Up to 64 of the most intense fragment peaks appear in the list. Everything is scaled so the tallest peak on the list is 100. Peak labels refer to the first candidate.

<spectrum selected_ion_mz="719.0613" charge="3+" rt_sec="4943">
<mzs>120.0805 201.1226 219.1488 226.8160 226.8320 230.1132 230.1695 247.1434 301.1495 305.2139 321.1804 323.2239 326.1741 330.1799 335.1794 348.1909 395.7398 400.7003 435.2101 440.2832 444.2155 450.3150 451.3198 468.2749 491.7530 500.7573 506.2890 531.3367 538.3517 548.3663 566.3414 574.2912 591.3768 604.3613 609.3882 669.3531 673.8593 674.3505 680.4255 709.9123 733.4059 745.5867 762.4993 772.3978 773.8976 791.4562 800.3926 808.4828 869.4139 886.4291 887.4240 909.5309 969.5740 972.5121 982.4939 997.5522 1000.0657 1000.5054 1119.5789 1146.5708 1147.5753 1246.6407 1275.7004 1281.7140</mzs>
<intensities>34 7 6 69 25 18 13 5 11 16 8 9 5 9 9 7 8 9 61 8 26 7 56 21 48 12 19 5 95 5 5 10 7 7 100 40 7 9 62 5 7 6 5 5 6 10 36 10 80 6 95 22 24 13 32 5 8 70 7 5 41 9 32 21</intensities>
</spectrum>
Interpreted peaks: {"120.0805": "immonium F", "201.1226": "internal-SI", "219.1488": "internal-FV-CO", "230.1132": "internal-TQ", "247.1434": "internal-FV", "301.1495": "internal-TQA", "305.2139": "tag ion", "330.1799": "internal-SIF-H2O", "348.1909": "internal-SIF", "395.7398": "y5-H2O++", "451.3198": "y1", "506.2890": "b2", "538.3517": "y2", "591.3768": "y3-H2O", "609.3882": "y3", "669.3531": "b3", "680.4255": "y4", "772.3978": "a4", "791.4562": "y5-NH3", "800.3926": "b4", "808.4828": "y5", "869.4139": "b5-H2O", "887.4240": "b5", "909.5309": "y6", "972.5121": "a6", "982.4939": "b6-H2O", "1000.5054": "b6", "1119.5789": "a7", "1147.5753": "b7", "1246.6407": "b8"}
Possible identities:
1. (tmtpro)-NSYMSIFVTQAASK(tmtpro)	99%
Chemical formula: C84[13C]14H157N19[15N]4O28S
Error: -0.9 ppm
Share of listed intensity explained: 65%
Bonds covered: 12 of 13
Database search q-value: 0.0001
Protein's organism: Bdellovibrio bacteriovorus
Precursor neutral mass: 2154.162 Da
Residues whose order the peaks leave open: N1-S2

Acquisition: Taxonomy: Bdellovibrio bacteriovorus HD100. Sample details: strain: HD100 and K-12 MG1655; material: cell pellet; genotype: wild type; medium: Ca/HEPES buffer. Digestion of the proteins employed trypsin. Tandem mass spectra were obtained on Orbitrap Fusion Lumos.